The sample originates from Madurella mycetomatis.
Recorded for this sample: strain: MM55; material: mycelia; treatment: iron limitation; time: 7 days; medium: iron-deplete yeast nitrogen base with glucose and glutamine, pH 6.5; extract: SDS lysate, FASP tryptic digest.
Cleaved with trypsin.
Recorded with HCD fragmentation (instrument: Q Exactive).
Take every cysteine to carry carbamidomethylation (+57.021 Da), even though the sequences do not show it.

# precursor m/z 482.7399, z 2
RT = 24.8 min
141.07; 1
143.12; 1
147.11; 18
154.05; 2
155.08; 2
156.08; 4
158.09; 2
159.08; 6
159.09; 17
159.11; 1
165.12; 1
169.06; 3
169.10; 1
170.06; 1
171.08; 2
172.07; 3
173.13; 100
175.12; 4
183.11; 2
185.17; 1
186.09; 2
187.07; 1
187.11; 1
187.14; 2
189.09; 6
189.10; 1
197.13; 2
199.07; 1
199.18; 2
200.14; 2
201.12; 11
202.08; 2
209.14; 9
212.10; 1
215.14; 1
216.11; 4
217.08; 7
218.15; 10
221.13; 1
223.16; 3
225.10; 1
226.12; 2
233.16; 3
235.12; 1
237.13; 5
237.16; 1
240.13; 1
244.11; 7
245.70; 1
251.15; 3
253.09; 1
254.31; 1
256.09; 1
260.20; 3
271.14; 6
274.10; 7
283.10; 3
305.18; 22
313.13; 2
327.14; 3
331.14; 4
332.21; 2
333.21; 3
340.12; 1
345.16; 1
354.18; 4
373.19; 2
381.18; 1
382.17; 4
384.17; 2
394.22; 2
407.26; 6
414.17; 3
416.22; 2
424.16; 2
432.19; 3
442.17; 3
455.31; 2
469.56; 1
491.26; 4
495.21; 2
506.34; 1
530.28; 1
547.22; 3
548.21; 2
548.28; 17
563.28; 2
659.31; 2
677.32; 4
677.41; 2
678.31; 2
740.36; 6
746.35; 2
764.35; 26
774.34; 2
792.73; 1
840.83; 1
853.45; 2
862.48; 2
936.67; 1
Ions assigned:
  147.11 y1 +K
  218.15 y2 +A
  305.18 y3 +S
  491.26 y4 +W
  548.28 y5 +G
  677.32 y6 +E
  764.35 y7 +S
  201.12 b2 +SL
  200.14 y2-H2O
  659.31 y6-H2O
  746.35 y7-H2O
  183.11 b2-H2O
  173.13 a2
  141.07 int(SA-H2O)
  159.08 int(SA)
  169.06 int(EG-H2O)
  187.07 int(EG)
  189.09 int(SE-CO)
  199.07 int(SE-H2O)
  216.11 int(GW-CO)
  217.08 int(SE)
  244.11 int(GW)
  313.13 int(GWS-H2O)
  327.14 int(WSA-H2O)
  331.14 int(GWS)
  345.16 int(WSA)
  159.09 immonium W
Top candidate: SLSEGWSAK - 0.99
Explained intensity: 63%
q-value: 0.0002
Source protein: nitric oxide dioxygenase (MMYC01_207155, A0A175W1X2)
Residues: 211-219
Neutral mass: 963.465 Da
Cleavage: one end was not made by the enzyme
Order not shown by the fragments: S1-L2